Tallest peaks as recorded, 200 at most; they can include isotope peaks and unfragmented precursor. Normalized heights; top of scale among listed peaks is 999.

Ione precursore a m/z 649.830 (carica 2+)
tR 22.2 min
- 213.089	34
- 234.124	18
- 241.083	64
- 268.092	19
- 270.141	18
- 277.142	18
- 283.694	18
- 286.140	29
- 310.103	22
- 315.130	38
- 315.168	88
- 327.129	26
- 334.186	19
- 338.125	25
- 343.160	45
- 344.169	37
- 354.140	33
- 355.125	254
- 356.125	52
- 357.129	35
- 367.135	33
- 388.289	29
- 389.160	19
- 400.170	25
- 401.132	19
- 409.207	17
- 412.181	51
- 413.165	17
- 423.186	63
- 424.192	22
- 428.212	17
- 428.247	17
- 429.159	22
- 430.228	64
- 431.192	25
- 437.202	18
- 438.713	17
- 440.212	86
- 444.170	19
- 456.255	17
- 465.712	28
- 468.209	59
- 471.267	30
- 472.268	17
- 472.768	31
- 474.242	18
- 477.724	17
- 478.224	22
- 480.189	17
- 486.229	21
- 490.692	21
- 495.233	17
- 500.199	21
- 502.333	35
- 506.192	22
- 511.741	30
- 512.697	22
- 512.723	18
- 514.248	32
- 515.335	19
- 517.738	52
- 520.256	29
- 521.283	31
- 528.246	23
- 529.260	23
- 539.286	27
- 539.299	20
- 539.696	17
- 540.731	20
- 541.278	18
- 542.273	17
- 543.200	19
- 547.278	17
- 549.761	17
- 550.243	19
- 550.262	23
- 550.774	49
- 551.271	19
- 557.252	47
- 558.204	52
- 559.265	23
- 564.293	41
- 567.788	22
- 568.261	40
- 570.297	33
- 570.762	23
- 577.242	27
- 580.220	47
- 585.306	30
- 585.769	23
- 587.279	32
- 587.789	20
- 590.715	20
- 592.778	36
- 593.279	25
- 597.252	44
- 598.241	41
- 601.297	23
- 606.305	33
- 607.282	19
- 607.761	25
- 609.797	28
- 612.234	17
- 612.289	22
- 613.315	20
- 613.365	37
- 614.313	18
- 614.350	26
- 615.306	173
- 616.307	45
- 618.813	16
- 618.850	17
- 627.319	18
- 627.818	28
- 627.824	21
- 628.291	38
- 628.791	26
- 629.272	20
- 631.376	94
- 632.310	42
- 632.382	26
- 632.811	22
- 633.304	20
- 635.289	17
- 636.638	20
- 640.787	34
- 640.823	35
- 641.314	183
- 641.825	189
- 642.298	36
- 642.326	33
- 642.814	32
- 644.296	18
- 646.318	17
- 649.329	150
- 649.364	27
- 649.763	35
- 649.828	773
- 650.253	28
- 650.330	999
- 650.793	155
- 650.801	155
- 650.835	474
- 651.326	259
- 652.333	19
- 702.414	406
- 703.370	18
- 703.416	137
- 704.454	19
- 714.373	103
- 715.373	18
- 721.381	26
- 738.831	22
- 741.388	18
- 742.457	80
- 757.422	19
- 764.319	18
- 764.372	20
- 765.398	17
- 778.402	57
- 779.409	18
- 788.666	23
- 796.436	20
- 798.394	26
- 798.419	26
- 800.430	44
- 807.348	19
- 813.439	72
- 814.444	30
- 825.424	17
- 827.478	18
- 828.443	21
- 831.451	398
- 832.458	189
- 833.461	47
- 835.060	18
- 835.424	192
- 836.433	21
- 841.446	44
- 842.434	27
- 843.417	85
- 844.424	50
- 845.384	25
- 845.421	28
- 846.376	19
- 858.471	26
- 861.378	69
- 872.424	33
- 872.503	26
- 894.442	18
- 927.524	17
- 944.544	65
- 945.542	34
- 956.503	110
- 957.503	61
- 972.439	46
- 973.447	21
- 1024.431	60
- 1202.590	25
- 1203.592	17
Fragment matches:
y4+ 430.228
y6+ +GQ 615.306
y7+ +V 714.373
y8+ +E 843.417
y9+ +L 956.503
b4+ 343.160
y3-H2O+ 315.168
parent-H2O++ 640.823
parent-NH3++ 641.314
parent++ 649.828
y6+ M+1 616.307
parent++ M+1 650.330
parent++ M+2 650.835
y7+ M+1 715.373
y8+ M+1 844.424
y8+ M+2 845.421
y9+ M+1 957.503
Proposed peptides:
1) AGDVLEVGQPEGK (probable, 90%)
Modifications: none; Chemical formula: C55H91N15O21; Measured neutral mass: 1297.645 Da

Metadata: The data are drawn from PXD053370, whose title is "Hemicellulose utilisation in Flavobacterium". Species sampled: Flavobacterium sp. F52. Sample details: strain: DSM2064 (UW101); material: whole cells; medium: minimal A medium with xyloglucan. The protein sample was treated with trypsin for digestion. MS/MS acquired on Orbitrap Fusion.